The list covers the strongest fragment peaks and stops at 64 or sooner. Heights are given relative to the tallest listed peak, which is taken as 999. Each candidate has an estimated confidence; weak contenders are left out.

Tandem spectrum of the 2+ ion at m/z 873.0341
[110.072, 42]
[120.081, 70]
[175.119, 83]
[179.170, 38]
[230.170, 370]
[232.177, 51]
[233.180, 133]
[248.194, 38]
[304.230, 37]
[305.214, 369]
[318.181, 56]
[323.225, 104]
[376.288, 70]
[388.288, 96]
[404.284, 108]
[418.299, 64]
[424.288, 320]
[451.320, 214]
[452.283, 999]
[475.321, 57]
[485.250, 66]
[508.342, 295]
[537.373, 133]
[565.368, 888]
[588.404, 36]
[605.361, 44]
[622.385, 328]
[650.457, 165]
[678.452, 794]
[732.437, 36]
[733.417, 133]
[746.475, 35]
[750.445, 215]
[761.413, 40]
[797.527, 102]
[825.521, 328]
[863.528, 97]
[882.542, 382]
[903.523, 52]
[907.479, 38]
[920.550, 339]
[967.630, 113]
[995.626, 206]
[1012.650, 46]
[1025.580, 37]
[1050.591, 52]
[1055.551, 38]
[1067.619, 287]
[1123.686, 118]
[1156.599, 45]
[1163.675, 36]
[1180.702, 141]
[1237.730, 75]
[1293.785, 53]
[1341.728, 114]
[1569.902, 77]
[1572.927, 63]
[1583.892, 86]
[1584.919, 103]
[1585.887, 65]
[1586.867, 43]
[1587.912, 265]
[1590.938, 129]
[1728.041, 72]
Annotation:
m/z 451.320: y(1) +K[+304.2071]
m/z 508.342: y(2) +G
m/z 622.385: y(3) +N
m/z 750.445: y(4) +Q
m/z 863.528: y(5) +L
m/z 920.550: y(6) +G
m/z 1067.619: y(7) +F
m/z 1180.702: y(8) +L
m/z 1293.785: y(9) +L
m/z 452.283: b(1) +[+304.2071]-F
m/z 565.368: b(2) +L
m/z 678.452: b(3) +L
m/z 825.521: b(4) +F
m/z 882.542: b(5) +G
m/z 995.626: b(6) +L
m/z 1123.686: b(7) +Q
m/z 1237.730: b(8) +N
m/z 605.361: y(3)-NH3
m/z 732.437: y(4)-H2O
m/z 733.417: y(4)-NH3
m/z 903.523: y(6)-NH3
m/z 1050.591: y(7)-NH3
m/z 1163.675: y(8)-NH3
m/z 424.288: a(1)
m/z 537.373: a(2)
m/z 650.457: a(3)
m/z 797.527: a(4)
m/z 967.630: a(6)
m/z 318.181: int(LFG)
m/z 120.081: imm. F
m/z 305.214: tag ion
Potential peptides:
  [+304.2071]-FLLFGLQNGK[+304.2071] (prob. 99%)
Mods: a TMTpro tag on the N-terminus and a TMTpro tag on K10 | Chemical formula: C71[13C]14H135N15[15N]4O19 | Theoretical neutral mass: 1744.0533 Da | Intensity explained: 73% | Backbone bonds with an ion: 9 of 9 | Source protein: Tenascin-X (TNXB, P22105) | Residues: 3328-3337 | Species: Homo sapiens | Neutral mass: 1744.054 Da

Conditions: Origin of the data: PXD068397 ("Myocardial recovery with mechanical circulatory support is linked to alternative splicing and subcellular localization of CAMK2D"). Sample source (organism): Homo sapiens. Enzymatic digestion was performed using trypsin. The mass spectrometer was Q Exactive HF-X. Fragment m/z values are singly charged equivalents where a charge could be assigned, and as recorded otherwise.